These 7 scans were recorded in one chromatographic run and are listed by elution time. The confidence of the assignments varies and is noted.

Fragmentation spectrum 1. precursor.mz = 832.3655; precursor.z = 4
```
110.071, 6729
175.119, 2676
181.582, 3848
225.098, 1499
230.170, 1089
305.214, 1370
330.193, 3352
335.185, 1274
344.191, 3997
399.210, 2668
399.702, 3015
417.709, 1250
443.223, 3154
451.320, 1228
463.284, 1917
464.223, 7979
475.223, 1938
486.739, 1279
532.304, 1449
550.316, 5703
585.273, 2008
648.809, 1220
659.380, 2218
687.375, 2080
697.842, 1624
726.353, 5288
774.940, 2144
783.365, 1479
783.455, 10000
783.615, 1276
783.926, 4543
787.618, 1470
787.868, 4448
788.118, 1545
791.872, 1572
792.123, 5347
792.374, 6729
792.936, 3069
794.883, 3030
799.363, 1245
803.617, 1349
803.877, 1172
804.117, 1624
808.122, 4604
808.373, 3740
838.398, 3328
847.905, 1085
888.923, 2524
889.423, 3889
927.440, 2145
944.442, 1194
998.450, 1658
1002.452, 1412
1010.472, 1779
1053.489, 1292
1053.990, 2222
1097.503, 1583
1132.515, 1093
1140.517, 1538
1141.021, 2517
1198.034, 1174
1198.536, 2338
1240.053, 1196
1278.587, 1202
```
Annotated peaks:
175.119	y1
399.210	y3
585.273	y5
399.702	y7(2+)
927.440	y8
464.223	y8(2+)
463.284	b2
550.316	b3
687.375	b4
344.191	b4(2+)
417.709	b5(2+)
475.223	b6(2+)
697.842	y13-H3PO4(2+)
726.353	y14-H3PO4(2+)
794.883	y15-H3PO4(2+)
838.398	y16-H3PO4(2+)
888.923	y17-H3PO4(2+)
1053.489	y20-H3PO4(2+)
1140.517	y22-H3PO4(2+)
1198.034	y23-H3PO4(2+)
532.304	b3-H2O
335.185	b4-H2O(2+)
659.380	a4
110.071	imm. H
305.214	tag ion
889.423	y17-H3PO4(2+) iso1
1053.990	y20-H3PO4(2+) iso1
1141.021	y22-H3PO4(2+) iso1
1198.536	y23-H3PO4(2+) iso1
Candidate sequences: {"[+304.2071]-GTSHM[+15.9949]DSSSNQTSHGVIS[+79.9663]ADEGRGEHSR": "high, 98%"}
Chemical formula: C121[13C]7H206N43[15N]2O55PS
Order not shown by the fragments: G1-T2, S7-D20, G22-R23, G24-E25, H26-S27

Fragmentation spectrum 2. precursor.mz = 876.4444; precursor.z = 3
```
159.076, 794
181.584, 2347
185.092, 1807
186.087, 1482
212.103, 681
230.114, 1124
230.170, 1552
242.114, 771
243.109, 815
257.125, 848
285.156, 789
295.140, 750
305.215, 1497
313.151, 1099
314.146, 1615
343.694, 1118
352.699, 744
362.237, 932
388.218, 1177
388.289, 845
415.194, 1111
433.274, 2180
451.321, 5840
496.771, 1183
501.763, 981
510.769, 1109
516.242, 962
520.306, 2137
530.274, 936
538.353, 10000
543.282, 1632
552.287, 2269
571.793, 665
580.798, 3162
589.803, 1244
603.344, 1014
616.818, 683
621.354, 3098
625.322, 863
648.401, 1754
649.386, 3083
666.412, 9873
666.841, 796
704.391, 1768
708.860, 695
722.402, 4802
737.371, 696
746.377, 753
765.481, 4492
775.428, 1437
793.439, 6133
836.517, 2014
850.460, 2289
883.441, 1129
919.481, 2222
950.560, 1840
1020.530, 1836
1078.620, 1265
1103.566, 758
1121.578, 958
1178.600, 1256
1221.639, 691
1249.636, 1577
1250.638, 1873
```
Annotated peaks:
451.321	y1
538.353	y2
666.412	y3
765.481	y4
836.517	y5
950.560	y6
1078.620	y8
362.237	b1
433.274	b2
520.306	b3
621.354	b4
722.402	b5
793.439	b6
850.460	b7
648.401	y3-H2O
649.386	y3-NH3
603.344	b4-H2O
704.391	b5-H2O
775.428	b6-H2O
919.481	b8-H3PO4
1020.530	b9-H3PO4
1121.578	b10-H3PO4
1178.600	b11-H3PO4
1249.636	b12-H3PO4
159.076	internal AS
186.087	internal AN
212.103	internal TAG-H2O
230.114	internal TAG
243.109	internal GAN
257.125	internal ANA
285.156	internal NAV
314.146	internal GANA
305.215	tag ion
1250.638	b12-H3PO4 iso1
Candidate sequences: {"[+304.2071]-GASTTAGS[+79.9663]TTGATTGANAVQSK[+304.2071]": "fairly high, 85%", "[+304.2071]-GASTTAGST[+79.9663]TGATTGANAVQSK[+304.2071]": "very low, 10%"}
The peaks do not settle the modification site.
Chemical formula: C92[13C]14H182N27[15N]4O43P
Order not shown by the fragments: S8-T14, G15-A16

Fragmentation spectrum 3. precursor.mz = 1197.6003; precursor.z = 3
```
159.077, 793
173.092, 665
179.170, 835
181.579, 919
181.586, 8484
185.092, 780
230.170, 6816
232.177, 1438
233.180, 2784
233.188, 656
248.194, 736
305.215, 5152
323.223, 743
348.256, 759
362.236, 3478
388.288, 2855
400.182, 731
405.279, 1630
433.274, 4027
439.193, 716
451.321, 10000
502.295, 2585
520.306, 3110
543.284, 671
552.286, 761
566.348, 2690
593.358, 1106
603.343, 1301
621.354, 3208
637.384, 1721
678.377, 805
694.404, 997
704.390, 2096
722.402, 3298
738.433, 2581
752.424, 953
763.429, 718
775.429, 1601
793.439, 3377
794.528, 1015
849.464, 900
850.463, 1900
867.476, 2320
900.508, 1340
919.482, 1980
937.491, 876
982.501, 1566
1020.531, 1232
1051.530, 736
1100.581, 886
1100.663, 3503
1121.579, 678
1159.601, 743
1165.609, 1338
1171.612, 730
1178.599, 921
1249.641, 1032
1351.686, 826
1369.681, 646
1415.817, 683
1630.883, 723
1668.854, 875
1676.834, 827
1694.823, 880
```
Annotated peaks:
451.321	y1
566.348	y2
637.384	y3
738.433	y4
867.476	y5
982.501	y6
900.508	y11(2+)
362.236	b1
433.274	b2
520.306	b3
621.354	b4
722.402	b5
793.439	b6
850.463	b7
937.491	b8
849.464	y5-H2O
502.295	b3-H2O
603.343	b4-H2O
704.390	b5-H2O
775.429	b6-H2O
919.482	b8-H2O
1020.531	b9-H2O
1121.579	b10-H3PO4
1178.599	b11-H3PO4
1249.641	b12-H3PO4
405.279	a2
593.358	a4
694.404	a5
159.077	internal AS
173.092	internal TA
763.429	internal QSK[+304.2071]D
305.215	tag ion
Candidate sequences: {"[+304.2071]-GASTTAGSTT[+79.9663]GATTGANAVQSK[+304.2071]DETADK[+304.2071]": "low, 40%", "[+304.2071]-GASTTAGST[+79.9663]TGATTGANAVQSK[+304.2071]DETADK[+304.2071]": "very low, 35%", "[+304.2071]-GASTTAGS[+79.9663]TTGATTGANAVQSK[+304.2071]DETADK[+304.2071]": "very low, 10%", "[+304.2071]-GASTTAGSTTGAT[+79.9663]TGANAVQSK[+304.2071]DETADK[+304.2071]": "very low, 5%"}
The peaks do not settle the modification site.

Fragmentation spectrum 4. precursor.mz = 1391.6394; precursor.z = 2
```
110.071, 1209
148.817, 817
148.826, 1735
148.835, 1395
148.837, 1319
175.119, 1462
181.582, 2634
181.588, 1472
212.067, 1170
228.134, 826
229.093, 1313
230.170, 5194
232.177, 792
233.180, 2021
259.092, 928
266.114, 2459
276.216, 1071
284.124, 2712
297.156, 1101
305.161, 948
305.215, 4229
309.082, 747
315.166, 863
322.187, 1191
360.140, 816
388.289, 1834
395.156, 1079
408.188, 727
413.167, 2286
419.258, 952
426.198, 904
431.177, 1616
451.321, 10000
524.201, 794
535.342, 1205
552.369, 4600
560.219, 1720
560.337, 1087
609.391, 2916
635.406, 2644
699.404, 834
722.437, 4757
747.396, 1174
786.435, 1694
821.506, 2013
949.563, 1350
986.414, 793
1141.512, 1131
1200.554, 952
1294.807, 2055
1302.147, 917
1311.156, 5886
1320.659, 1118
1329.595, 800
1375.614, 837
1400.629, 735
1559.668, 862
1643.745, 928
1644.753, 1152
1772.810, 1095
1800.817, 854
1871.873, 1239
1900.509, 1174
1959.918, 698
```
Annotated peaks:
451.321	y1
552.369	y2
699.404	y3
786.435	y4
431.177	b4
560.219	b5
535.342	y2-NH3
635.406	y3-CH4SO
722.437	y4-CH4SO
821.506	y5-CH4SO
949.563	y6-CH4SO
284.124	b3-H2O
413.167	b4-H2O
1141.512	b10-H2O
297.156	internal VSQ-H2O
315.166	internal VSQ
360.140	internal TEE
305.215	tag ion
Candidate sequences: {"[+42.0106]-ASTEEVSQERSENS[+79.9663]IQVSM[+15.9949]TK[+304.2071]": "low, 50%", "[+42.0106]-ASTEEVS[+79.9663]QERSENSIQVSM[+15.9949]TK[+304.2071]": "very low, 25%", "[+42.0106]-ASTEEVSQERS[+79.9663]ENSIQVSM[+15.9949]TK[+304.2071]": "very low, 10%", "another sequence or form": "very low, 15%"}
The peaks do not settle the modification site.

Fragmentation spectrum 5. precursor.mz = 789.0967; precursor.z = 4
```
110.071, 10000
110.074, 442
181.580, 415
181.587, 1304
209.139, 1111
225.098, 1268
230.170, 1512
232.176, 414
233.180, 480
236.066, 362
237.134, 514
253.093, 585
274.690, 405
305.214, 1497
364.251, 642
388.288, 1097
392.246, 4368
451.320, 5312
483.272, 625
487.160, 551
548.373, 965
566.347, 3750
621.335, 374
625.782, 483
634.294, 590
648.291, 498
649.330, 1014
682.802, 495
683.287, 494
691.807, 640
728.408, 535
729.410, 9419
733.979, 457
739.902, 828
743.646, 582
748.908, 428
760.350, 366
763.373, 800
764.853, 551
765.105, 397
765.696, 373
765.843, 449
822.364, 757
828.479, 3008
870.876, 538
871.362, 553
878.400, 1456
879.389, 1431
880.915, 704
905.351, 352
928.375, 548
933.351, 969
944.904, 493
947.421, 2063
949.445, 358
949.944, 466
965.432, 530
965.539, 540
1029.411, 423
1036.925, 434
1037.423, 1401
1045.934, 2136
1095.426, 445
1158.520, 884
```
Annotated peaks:
451.320	y1
566.347	y2
729.410	y3
828.479	y4
965.539	y5
483.272	y5(2+)
880.915	y12(2+)
949.445	y13(2+)
392.246	b1
649.330	b3
763.373	b4
878.400	b5
928.375	b13(2+)
947.421	b6-H3PO4
1158.520	b8-H3PO4
648.291	b9-H3PO4(2+)
691.807	b10-H3PO4(2+)
822.364	b12-H3PO4(2+)
879.389	b13-H3PO4(2+)
944.904	b14-H3PO4(2+)
1045.934	b16-H3PO4(2+)
364.251	a1
621.335	a3
209.139	internal HV-CO
225.098	internal HS
237.134	internal HV
253.093	internal DH
487.160	internal PC[+57.0215]ND
110.071	imm. H
305.214	tag ion
949.944	y13(2+) iso1
Candidate sequences: {"[+304.2071]-SPC[+57.0215]NDS[+79.9663]PNHSFNNMSDHVYDK[+304.2071]": "high, 98%"}
Chemical formula: C117[13C]14H196N33[15N]4O47PS2
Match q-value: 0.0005
Order not shown by the fragments: P2-C3, S6-N8, S10-N13, M14-D16

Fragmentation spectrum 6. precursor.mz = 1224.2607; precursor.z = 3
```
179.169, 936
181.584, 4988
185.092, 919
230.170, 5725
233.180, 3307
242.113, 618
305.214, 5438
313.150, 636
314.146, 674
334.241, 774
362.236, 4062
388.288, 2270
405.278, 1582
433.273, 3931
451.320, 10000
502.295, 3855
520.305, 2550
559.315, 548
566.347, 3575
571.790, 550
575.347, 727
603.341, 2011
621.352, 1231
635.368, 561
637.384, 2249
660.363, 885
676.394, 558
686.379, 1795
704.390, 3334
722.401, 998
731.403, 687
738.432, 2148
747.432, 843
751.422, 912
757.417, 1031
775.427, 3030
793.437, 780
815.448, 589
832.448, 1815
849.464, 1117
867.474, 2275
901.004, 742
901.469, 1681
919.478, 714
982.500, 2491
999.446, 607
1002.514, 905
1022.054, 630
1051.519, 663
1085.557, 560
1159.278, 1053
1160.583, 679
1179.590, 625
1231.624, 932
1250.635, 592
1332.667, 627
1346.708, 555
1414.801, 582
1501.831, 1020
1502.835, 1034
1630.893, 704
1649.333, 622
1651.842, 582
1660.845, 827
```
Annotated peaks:
451.320	y1
566.347	y2
637.384	y3
738.432	y4
867.474	y5
982.500	y6
1414.801	y7
1501.831	y8
751.422	y8(2+)
815.448	y9(2+)
362.236	b1
433.273	b2
520.305	b3
621.352	b4
722.401	b5
793.437	b6
849.464	y5-H2O
502.295	b3-H2O
603.341	b4-H2O
704.390	b5-H2O
775.427	b6-H2O
832.448	b7-H2O
919.478	b8-H3PO4
999.446	b8-H2O
334.241	a1
405.278	a2
314.146	internal GANA
635.368	internal SK[+304.2071]D
305.214	tag ion
1502.835	y8 iso1
Candidate sequences: {"[+304.2071]-GASTTAGS[+79.9663]T[+79.9663]TGATTGANAVQSK[+304.2071]DETADK[+304.2071]": "very low, 25%", "[+304.2071]-GASTTAGS[+79.9663]TT[+79.9663]GATTGANAVQSK[+304.2071]DETADK[+304.2071]": "very low, 20%", "[+304.2071]-GASTTAGS[+79.9663]TTGAT[+79.9663]TGANAVQSK[+304.2071]DETADK[+304.2071]": "very low, 20%", "[+304.2071]-GASTTAGS[+79.9663]TTGATT[+79.9663]GANAVQSK[+304.2071]DETADK[+304.2071]": "very low, 15%", "another sequence or form": "very low, 20%"}
The peaks do not settle the modification site.

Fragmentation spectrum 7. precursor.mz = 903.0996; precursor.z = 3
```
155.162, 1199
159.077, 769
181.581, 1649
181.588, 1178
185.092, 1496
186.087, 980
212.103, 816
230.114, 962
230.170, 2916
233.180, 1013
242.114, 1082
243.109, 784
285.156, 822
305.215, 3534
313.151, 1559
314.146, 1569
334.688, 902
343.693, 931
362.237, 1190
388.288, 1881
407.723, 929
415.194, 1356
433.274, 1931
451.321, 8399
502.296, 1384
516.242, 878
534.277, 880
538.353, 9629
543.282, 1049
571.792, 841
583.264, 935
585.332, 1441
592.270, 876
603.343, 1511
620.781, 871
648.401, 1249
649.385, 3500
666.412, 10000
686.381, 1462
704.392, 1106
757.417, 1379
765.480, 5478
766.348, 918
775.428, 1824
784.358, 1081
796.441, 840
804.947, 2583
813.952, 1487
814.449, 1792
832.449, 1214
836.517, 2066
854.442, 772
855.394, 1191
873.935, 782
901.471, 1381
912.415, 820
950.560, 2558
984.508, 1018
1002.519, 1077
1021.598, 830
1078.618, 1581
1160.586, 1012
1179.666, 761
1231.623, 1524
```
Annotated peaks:
451.321	y1
538.353	y2
666.412	y3
765.480	y4
836.517	y5
950.560	y6
1021.598	y7
1078.618	y8
1179.666	y9
362.237	b1
433.274	b2
648.401	y3-H2O
649.385	y3-NH3
502.296	b3-H3PO4
603.343	b4-H3PO4
704.392	b5-H3PO4
784.358	b5-H2O
775.428	b6-H3PO4
855.394	b6-H2O
832.449	b7-H3PO4
912.415	b7-H2O
159.077	internal TG
186.087	internal AN
212.103	internal TAG-H2O
230.114	internal TAG
243.109	internal GAN
285.156	internal NAV
314.146	internal GANA
305.215	tag ion
Candidate sequences: {"[+304.2071]-GAS[+79.9663]TTAGS[+79.9663]TTGATTGANAVQSK[+304.2071]": "low, 45%", "[+304.2071]-GAS[+79.9663]TTAGST[+79.9663]TGATTGANAVQSK[+304.2071]": "very low, 20%", "[+304.2071]-GAS[+79.9663]TTAGSTT[+79.9663]GATTGANAVQSK[+304.2071]": "very low, 15%", "[+304.2071]-GAS[+79.9663]TTAGSTTGAT[+79.9663]TGANAVQSK[+304.2071]": "very low, 5%"}
The peaks do not settle the modification site.

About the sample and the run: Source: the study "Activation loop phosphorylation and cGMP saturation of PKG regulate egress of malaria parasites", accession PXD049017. Organism of origin: Plasmodium falciparum 3D7. Sample conditions: strain: 3D7; material: schizonts; treatment: compound 2 for 2 h then washout for 15 min; extract: phosphopeptides (SMOAC TiO2 and Fe-NTA), high pH reversed-phase fraction; tmt mix: PKG-GFP control, pkg T695A and pkg T695E lines (rapamycin treated), 3 biological x 2 technical replicates; fraction: 4. Cleavage enzyme: trypsin. Which instrument and fragmentation? Orbitrap Eclipse and HCD.